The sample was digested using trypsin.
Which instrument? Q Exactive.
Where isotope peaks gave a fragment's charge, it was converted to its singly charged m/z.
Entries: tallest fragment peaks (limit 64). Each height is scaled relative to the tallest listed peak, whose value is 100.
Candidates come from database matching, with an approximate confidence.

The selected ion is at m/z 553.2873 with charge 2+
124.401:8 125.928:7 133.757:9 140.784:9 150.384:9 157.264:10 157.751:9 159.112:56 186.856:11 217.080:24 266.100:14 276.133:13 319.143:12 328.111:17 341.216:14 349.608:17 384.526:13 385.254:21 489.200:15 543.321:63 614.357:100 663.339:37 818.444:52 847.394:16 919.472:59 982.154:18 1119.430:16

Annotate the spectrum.
385.25 -> y3, 543.32 -> y5, 614.36 -> y6, 818.44 -> y8, 217.08 -> b2, 276.13 -> int. AGF

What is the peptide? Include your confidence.
* TDAGFAGTPIR	99%